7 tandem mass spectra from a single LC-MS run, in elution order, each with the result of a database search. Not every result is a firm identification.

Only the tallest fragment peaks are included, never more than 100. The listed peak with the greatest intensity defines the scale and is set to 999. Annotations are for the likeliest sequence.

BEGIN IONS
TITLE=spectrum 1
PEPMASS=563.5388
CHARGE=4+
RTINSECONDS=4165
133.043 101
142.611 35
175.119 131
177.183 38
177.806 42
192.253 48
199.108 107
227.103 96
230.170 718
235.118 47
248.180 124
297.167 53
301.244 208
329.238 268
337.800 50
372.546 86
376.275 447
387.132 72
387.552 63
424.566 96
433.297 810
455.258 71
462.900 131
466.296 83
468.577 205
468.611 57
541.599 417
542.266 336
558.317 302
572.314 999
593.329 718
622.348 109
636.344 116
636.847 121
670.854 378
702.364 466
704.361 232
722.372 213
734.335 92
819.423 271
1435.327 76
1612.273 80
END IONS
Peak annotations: 376.28 = y1, 433.30 = y2, 593.33 = y3, 297.17 = y3²⁺, 722.37 = y4, 819.42 = y5, 329.24 = b1, 466.30 = b2, 455.26 = b6²⁺, 572.31 = b8²⁺, 636.34 = b9²⁺, 424.57 = b9³⁺, 704.36 = y4-H2O, 301.24 = a1, 199.11 = internal-PE-CO, 227.10 = internal-PE, 235.12 = internal-PH, 387.13 = internal-C[Carbamidomethyl]PE, 133.04 = imm. C(cam), 230.17 = whole tag, 636.85 = b9²⁺ iso1
What it could be:
* [TMT6plex]-VHTGERPHQC[Carbamidomethyl]PEC[Carbamidomethyl]GK[TMT6plex] with an M+1 precursor [confident, 99%]
Modifications: a TMT 6/10/11-plex tag on the N-terminus, carbamidomethylation on C10, carbamidomethylation on C13 and a TMT 6/10/11-plex tag on K15
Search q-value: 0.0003
Protein's organism: Homo sapiens
Observed mass: 2250.126 Da (M+1 peak)
Order not shown by the fragments: T3-R6, P7-H8

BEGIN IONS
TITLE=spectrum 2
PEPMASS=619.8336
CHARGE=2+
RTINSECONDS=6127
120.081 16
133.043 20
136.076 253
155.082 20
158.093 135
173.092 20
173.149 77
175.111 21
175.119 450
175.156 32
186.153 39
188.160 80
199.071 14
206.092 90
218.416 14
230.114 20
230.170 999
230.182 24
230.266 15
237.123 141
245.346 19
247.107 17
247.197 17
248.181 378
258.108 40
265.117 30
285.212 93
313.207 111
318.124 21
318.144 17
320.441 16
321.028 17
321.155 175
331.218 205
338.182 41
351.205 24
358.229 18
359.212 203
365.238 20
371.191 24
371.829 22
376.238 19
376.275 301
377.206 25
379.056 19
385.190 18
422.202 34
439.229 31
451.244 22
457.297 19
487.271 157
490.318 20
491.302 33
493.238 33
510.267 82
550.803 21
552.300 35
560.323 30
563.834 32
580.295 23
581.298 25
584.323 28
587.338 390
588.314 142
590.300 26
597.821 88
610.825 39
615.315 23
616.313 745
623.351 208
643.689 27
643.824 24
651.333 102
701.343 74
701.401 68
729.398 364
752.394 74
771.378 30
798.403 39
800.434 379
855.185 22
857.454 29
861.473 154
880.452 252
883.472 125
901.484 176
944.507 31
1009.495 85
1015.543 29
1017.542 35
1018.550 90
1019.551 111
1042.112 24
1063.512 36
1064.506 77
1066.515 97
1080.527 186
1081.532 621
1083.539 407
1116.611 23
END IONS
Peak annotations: 175.12 = y1, 338.18 = y2, 439.23 = y3, 510.27 = y4, 623.35 = y5, 752.39 = y6, 880.45 = y7, 359.21 = b1, 487.27 = b2, 616.31 = b3, 729.40 = b4, 800.43 = b5, 901.48 = b6, 158.09 = y1-NH3, 321.16 = y2-NH3, 422.20 = y3-NH3, 493.24 = y4-NH3, 883.47 = b6-H2O, 331.22 = a1, 588.31 = a3, 701.40 = a4, 610.83 = parent-H2O²⁺, 155.08 = internal-AT-H2O, 173.09 = internal-AT, 230.11 = internal-QE-CO, 237.12 = internal-TY-CO, 247.11 = internal-TY-H2O, 258.11 = internal-QE, 265.12 = internal-TY, 371.19 = internal-QEI, 136.08 = imm. Y, 230.17 = whole tag
What it could be:
* [TMT6plex]-EQEIATYR [confident, 99%]
Modifications: a TMT 6/10/11-plex tag on the N-terminus
Error: +1.7 ppm
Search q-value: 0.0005
Observed mass: 1237.653 Da
Specificity: one end was not made by the enzyme
Order not shown by the fragments: none

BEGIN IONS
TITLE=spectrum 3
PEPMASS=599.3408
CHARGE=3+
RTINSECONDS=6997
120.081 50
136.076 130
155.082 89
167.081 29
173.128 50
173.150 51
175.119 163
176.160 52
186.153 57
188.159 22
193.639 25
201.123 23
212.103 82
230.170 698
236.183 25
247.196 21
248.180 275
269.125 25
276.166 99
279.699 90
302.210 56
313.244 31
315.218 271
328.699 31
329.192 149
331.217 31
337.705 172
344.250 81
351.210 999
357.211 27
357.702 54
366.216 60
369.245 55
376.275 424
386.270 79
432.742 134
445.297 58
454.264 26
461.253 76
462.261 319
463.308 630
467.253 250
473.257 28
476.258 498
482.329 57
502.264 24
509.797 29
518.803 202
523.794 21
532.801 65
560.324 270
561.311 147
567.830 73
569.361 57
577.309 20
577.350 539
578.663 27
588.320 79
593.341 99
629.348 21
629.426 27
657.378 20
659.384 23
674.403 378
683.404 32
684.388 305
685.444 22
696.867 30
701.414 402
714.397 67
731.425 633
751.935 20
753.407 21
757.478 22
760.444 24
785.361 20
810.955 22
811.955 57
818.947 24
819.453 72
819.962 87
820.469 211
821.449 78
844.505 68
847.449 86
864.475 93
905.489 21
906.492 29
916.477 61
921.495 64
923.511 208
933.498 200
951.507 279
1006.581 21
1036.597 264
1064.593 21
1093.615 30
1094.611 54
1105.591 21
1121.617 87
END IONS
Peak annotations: 376.28 = y1, 463.31 = y2, 577.35 = y3, 674.40 = y4, 337.71 = y4²⁺, 731.43 = y5, 366.22 = y5²⁺, 844.51 = y6, 1094.61 = y8, 386.27 = b1, 193.64 = b1²⁺, 701.41 = b4, 351.21 = b4²⁺, 864.48 = b5, 432.74 = b5²⁺, 951.51 = b6, 476.26 = b6²⁺, 1064.59 = b7, 532.80 = b7²⁺, 1121.62 = b8, 561.31 = b8²⁺, 445.30 = y2-H2O, 560.32 = y3-NH3, 657.38 = y4-NH3, 328.70 = y4-H2O²⁺, 329.19 = y4-NH3²⁺, 714.40 = y5-NH3, 357.21 = y5-H2O²⁺, 357.70 = y5-NH3²⁺, 696.87 = y11-NH3²⁺, 482.33 = b2-NH3, 569.36 = b3-NH3, 683.40 = b4-H2O, 684.39 = b4-NH3, 847.45 = b5-NH3, 933.50 = b6-H2O, 467.25 = b6-H2O²⁺, 523.79 = b7-H2O²⁺, 923.51 = a6, 1036.60 = a7, 1093.62 = a8, 155.08 = internal-GP, 173.13 = internal-LS-CO, 201.12 = internal-LS, 212.10 = internal-PN, 269.13 = internal-GPN, 136.08 = imm. Y, 230.17 = whole tag
What it could be:
* [TMT6plex]-RLSDYSIGPNSK[TMT6plex] with an M+1 precursor [confident, 99%]
Modifications: a TMT 6/10/11-plex tag on the N-terminus and a TMT 6/10/11-plex tag on K12
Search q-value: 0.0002
Protein's organism: Homo sapiens
Observed mass: 1795.001 Da (M+1 peak)
Order not shown by the fragments: L2-D4

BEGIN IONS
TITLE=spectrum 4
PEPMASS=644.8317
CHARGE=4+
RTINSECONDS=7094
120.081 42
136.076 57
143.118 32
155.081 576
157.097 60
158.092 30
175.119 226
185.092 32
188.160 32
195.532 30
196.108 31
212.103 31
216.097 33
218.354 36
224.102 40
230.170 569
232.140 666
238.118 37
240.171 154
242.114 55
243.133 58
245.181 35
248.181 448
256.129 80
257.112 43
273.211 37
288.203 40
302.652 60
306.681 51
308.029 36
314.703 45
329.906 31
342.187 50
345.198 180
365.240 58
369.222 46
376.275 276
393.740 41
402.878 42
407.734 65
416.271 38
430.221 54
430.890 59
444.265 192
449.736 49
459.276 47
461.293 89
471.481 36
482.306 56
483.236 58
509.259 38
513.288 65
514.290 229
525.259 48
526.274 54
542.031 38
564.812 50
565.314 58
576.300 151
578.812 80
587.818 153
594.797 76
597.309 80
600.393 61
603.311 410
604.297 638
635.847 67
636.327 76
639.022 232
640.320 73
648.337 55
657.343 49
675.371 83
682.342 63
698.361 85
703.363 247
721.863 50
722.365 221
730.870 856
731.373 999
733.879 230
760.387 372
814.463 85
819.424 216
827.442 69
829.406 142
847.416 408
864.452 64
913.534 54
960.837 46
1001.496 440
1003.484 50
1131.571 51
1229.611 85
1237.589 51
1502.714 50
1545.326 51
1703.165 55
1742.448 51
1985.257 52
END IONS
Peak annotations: 175.12 = y1, 232.14 = y2, 657.34 = y6, 827.44 = y8, 526.27 = y10²⁺, 603.31 = y12²⁺, 682.34 = y14²⁺, 730.87 = y15²⁺, 864.45 = y18²⁺, 345.20 = b1, 444.27 = b2, 604.30 = b3, 703.36 = b4, 760.39 = b5, 847.42 = b6, 1001.50 = b8, 158.09 = y1-NH3, 243.13 = y4-H2O²⁺, 640.32 = y6-NH3, 594.80 = y12-NH3²⁺, 721.86 = y15-H2O²⁺, 722.37 = y15-NH3²⁺, 829.41 = b6-H2O, 416.27 = a2, 576.30 = a3, 675.37 = a4, 819.42 = a6, 155.08 = internal-PG, 157.10 = internal-VG, 185.09 = internal-SP, 224.10 = internal-GSP-H2O, 238.12 = internal-PGT-H2O, 242.11 = internal-GSP, 256.13 = internal-PGT, 230.17 = whole tag, 731.37 = y15²⁺ iso1
What it could be:
* [TMT6plex]-DVC[Carbamidomethyl]VGSPGIPGTPGSHGLPGRDGR with an M+2 precursor [confident, 99%]
Modifications: a TMT 6/10/11-plex tag on the N-terminus and carbamidomethylation on C3
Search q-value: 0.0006
Observed mass: 2575.298 Da (M+2 peak)
Order not shown by the fragments: P7-G8, G11-T12, P13-G14, S15-H16, G17-L18, P19-D22

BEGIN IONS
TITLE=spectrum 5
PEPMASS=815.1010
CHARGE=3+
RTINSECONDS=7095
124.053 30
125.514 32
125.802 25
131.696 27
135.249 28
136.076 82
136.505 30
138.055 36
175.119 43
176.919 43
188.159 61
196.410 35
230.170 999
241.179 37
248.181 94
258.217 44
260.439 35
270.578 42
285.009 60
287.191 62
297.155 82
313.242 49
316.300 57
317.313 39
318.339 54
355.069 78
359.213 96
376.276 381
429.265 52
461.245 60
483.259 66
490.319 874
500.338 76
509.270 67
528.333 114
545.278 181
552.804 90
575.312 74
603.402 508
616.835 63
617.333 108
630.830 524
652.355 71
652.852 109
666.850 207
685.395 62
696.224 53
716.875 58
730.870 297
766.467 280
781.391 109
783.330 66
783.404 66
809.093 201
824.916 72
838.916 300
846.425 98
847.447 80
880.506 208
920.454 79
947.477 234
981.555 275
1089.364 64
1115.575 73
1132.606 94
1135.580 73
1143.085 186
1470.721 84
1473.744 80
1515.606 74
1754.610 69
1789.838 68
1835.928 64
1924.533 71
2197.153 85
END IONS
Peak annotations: 376.28 = y1, 490.32 = y2, 603.40 = y3, 766.47 = y4, 880.51 = y5, 981.56 = y6, 359.21 = b1, 630.83 = b9²⁺, 730.87 = b11²⁺, 781.39 = b12²⁺, 846.43 = b5-NH3, 947.48 = b6-NH3, 1115.58 = b8-NH3, 297.16 = internal-PAQ, 136.08 = imm. Y, 230.17 = whole tag
What it could be:
* [TMT6plex]-EYRGQTPAQAETNYLNK[TMT6plex] with an M+2 precursor [confident, 99%]
Modifications: a TMT 6/10/11-plex tag on the N-terminus and a TMT 6/10/11-plex tag on K17
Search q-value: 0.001
Protein's organism: Homo sapiens
Observed mass: 2442.281 Da (M+2 peak)
Order not shown by the fragments: Y2-Q9, A10-E11

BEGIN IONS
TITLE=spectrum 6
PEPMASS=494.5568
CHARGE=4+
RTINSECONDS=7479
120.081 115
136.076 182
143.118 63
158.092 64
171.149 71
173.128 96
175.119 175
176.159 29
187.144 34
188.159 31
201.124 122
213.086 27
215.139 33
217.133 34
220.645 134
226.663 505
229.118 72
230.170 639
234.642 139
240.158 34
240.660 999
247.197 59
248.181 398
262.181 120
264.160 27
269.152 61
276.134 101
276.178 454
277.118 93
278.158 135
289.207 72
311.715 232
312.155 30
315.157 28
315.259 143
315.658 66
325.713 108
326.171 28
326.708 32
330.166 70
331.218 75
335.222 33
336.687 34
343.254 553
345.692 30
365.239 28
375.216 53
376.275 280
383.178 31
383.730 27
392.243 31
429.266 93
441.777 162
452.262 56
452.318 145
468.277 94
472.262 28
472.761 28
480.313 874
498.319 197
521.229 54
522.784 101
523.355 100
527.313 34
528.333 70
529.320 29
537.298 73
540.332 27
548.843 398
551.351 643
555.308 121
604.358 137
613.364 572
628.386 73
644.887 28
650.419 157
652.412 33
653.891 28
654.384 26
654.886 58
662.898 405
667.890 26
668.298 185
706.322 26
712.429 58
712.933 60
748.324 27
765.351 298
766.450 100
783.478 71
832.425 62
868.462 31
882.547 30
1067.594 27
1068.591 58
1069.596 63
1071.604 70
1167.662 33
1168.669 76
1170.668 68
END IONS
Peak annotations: 376.28 = y1, 335.22 = y3²⁺, 783.48 = y4, 392.24 = y4²⁺, 882.55 = y5, 441.78 = y5²⁺, 498.32 = y6²⁺, 548.84 = y7²⁺, 613.36 = y8²⁺, 662.90 = y9²⁺, 712.43 = y10²⁺, 343.25 = b1, 480.31 = b2, 240.66 = b2²⁺, 551.35 = b3, 276.18 = b3²⁺, 650.42 = b4, 325.71 = b4²⁺, 652.41 = y3-NH3, 326.71 = y3-NH3²⁺, 766.45 = y4-NH3, 383.73 = y4-NH3²⁺, 540.33 = y7-NH3²⁺, 604.36 = y8-H2O²⁺, 653.89 = y9-H2O²⁺, 654.38 = y9-NH3²⁺, 315.26 = a1, 452.32 = a2, 523.36 = a3, 187.14 = internal-TL-CO, 201.12 = internal-VE-CO, 215.14 = internal-TL, 229.12 = internal-VE, 312.16 = internal-VET-H2O, 330.17 = internal-VET, 230.17 = whole tag, 654.89 = y9-NH3²⁺ iso1, 712.93 = y10²⁺ iso1
What it could be:
* [TMT6plex]-LHAVVETLVNHRK[TMT6plex] with an M+1 precursor [confident, 99%]
Modifications: a TMT 6/10/11-plex tag on the N-terminus and a TMT 6/10/11-plex tag on K13
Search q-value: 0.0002
Protein's organism: Homo sapiens
Observed mass: 1974.198 Da (M+1 peak)
Order not shown by the fragments: H11-R12

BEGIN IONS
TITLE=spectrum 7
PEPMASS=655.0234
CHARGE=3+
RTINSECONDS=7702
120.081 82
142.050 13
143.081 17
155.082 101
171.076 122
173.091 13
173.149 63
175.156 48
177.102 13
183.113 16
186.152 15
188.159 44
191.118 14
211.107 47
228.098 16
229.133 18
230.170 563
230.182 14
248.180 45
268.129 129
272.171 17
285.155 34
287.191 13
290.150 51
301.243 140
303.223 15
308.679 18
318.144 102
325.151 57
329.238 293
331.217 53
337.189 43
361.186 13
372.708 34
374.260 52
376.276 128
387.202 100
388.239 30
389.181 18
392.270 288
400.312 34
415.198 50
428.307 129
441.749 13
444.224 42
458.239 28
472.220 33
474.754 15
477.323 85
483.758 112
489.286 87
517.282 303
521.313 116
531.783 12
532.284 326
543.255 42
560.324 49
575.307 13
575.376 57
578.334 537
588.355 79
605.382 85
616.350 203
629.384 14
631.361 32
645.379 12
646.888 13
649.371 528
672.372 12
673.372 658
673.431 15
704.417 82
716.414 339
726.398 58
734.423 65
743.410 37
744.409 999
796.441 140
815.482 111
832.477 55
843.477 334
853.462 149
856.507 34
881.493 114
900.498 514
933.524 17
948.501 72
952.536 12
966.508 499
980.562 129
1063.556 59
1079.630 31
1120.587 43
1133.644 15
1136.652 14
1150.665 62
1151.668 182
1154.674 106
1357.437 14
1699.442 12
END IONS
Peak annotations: -
What it could be: none found
Observed mass: 1962.048 Da

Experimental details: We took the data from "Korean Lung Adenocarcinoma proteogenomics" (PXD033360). The sample is from Homo sapiens. Sample details: material: lung tissue; clinical group: never-smoker lung adenocarcinoma without EGFR or ALK alteration; extract: tryptic peptides, high-pH reversed-phase fraction, global proteome; fraction: 10. Digested with trypsin. The mass spectrometer used was Q Exactive, with HCD as the fragmentation method.